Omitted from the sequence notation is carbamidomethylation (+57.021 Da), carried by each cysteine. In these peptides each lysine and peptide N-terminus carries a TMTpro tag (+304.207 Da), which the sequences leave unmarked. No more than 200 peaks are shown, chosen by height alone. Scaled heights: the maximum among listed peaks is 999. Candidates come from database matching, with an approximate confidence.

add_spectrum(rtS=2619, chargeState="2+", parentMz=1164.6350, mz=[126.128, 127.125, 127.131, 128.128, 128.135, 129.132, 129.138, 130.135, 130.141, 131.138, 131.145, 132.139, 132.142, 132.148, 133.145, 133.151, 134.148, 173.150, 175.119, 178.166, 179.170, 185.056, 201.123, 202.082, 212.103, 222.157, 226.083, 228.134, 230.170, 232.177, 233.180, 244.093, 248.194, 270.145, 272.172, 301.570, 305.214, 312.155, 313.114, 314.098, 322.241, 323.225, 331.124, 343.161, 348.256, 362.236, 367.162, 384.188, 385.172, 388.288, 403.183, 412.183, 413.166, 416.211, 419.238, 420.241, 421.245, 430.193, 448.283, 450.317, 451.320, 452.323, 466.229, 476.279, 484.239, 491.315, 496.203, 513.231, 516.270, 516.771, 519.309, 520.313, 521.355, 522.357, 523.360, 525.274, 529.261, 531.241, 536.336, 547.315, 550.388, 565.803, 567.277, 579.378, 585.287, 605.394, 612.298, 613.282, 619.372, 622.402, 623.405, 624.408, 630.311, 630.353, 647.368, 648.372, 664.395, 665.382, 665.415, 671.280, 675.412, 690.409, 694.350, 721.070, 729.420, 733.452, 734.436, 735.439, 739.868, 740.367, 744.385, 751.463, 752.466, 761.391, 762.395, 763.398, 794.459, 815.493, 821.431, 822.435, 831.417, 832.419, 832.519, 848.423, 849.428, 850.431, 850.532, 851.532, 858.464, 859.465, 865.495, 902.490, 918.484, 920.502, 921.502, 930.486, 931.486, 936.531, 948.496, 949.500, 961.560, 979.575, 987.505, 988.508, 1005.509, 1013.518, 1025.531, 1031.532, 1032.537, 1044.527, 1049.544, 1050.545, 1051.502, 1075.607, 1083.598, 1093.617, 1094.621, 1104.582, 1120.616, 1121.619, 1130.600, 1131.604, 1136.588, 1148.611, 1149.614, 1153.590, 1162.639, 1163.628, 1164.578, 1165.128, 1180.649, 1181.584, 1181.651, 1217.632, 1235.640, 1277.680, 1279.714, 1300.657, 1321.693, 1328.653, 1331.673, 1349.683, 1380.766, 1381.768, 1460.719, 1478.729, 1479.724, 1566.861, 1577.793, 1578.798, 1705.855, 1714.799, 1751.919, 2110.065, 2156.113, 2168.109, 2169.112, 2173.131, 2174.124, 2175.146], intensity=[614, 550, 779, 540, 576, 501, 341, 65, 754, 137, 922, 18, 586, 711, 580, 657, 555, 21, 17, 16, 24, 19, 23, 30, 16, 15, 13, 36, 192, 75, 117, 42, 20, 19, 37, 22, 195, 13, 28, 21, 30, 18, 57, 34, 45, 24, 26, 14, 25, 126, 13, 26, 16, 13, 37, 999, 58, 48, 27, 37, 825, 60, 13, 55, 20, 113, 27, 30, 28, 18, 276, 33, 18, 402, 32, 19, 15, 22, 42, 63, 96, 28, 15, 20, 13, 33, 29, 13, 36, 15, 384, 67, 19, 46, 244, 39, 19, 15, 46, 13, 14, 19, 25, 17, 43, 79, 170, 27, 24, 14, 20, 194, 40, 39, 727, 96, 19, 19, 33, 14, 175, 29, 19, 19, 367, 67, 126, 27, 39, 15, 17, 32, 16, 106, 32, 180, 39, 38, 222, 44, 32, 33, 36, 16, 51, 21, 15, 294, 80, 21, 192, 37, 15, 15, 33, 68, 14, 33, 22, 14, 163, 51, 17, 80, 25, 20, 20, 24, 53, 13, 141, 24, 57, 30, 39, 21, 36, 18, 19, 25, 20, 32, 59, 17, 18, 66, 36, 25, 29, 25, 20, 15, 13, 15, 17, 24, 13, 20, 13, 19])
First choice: DVQDSVTVSNEVQTAK [almost certain, 99%]
Modified residues: only the fixed ones; Intensity explained: 86%; Bond coverage: 15 of 15; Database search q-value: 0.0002
Identified fragments: [(126.128, "reporter ion"), (127.125, "reporter ion"), (127.131, "reporter ion"), (128.128, "reporter ion"), (128.135, "reporter ion"), (129.132, "reporter ion"), (129.138, "reporter ion"), (130.135, "reporter ion"), (130.141, "reporter ion"), (131.138, "reporter ion"), (131.145, "reporter ion"), (132.139, "reporter ion"), (132.142, "reporter ion"), (132.148, "reporter ion"), (133.145, "reporter ion"), (133.151, "reporter ion"), (134.148, "reporter ion"), (201.123, "VT internal"), (202.082, "SN internal"), (228.134, "VQ internal"), (244.093, "QD internal"), (305.214, "cleaved tag"), (313.114, "QDS-H2O internal"), (331.124, "QDS internal"), (343.161, "VQD internal"), (403.183, "DSVT internal"), (420.241, "b1"), (421.245, "b1 M+1"), (430.193, "VQDS internal"), (451.320, "y1"), (452.323, "y1 M+1"), (491.315, "a2"), (519.309, "b2"), (520.313, "b2 M+1"), (522.357, "y2"), (523.360, "y2 M+1"), (605.394, "y3-H2O"), (619.372, "a3"), (623.405, "y3"), (624.408, "y3 M+1"), (647.368, "b3"), (648.372, "b3 M+1"), (733.452, "y4-H2O"), (734.436, "y4-NH3"), (735.439, "y4-NH3 M+1"), (744.385, "b4-H2O"), (751.463, "y4"), (752.466, "y4 M+1"), (762.395, "b4"), (763.398, "b4 M+1"), (821.431, "a5"), (822.435, "a5 M+1"), (831.417, "b5-H2O"), (832.419, "b5-H2O M+1"), (832.519, "y5-H2O"), (849.428, "b5"), (850.431, "b5 M+1"), (850.532, "y5"), (851.532, "y5 M+1"), (920.502, "a6"), (921.502, "a6 M+1"), (930.486, "b6-H2O"), (931.486, "b6-H2O M+1"), (948.496, "b6"), (949.500, "b6 M+1"), (961.560, "y6-H2O"), (979.575, "y6"), (1031.532, "b7-H2O"), (1032.537, "b7-H2O M+1"), (1049.544, "b7"), (1050.545, "b7 M+1"), (1075.607, "y7-H2O"), (1093.617, "y7"), (1094.621, "y7 M+1"), (1120.616, "a8"), (1121.619, "a8 M+1"), (1130.600, "b8-H2O"), (1131.604, "b8-H2O M+1"), (1148.611, "b8"), (1149.614, "b8 M+1"), (1162.639, "y8-H2O"), (1180.649, "y8"), (1181.651, "y8 M+1"), (1217.632, "b9-H2O"), (1235.640, "b9"), (1279.714, "y9"), (1321.693, "a10"), (1331.673, "b10-H2O"), (1349.683, "b10"), (1380.766, "y10"), (1381.768, "y10 M+1"), (1460.719, "b11-H2O"), (1478.729, "b11"), (1479.724, "b11 M+1"), (1566.861, "y12"), (1577.793, "b12"), (1578.798, "b12 M+1"), (1705.855, "b13")]

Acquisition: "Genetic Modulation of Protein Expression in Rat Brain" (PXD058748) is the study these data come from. The sample analysed here came from Rattus norvegicus. Experimental condition: material: whole brain. Cleaved with trypsin. Fragmentation was carried out by HCD, with Orbitrap Fusion as the instrument.